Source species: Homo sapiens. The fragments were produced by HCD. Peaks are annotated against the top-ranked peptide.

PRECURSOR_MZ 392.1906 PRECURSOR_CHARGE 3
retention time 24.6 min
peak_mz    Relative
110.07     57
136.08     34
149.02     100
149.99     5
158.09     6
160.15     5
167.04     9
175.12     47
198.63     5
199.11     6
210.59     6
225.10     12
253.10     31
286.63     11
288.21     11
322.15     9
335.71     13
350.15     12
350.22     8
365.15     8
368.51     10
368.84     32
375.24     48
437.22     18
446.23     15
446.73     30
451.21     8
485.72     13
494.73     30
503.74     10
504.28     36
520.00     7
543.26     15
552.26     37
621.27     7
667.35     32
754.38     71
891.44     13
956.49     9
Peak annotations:
- immonium H, 110.07
- immonium Y, 136.08
- y1-NH3, 158.09
- y1, 175.12
- int. HS, 225.10
- int. DH, 253.10
- y2, 288.21
- int. PDH, 350.15
- y9^3, 368.51
- y3, 375.24
- y7-H2O^2, 437.22
- y7^2, 446.23
- y8-H2O^2, 494.73
- y8^2, 503.74
- y4, 504.28
- y9-H2O^2, 543.26
- y9^2, 552.26
- y5, 667.35
- y6, 754.38
- y7, 891.44
Best match: APDHSYESLR
Confidence: 99%
Next best: nothing close
Chemical formula: C50H75N15O18
Intensity explained: 65%
Organism: Homo sapiens
Residues whose order the peaks leave open: none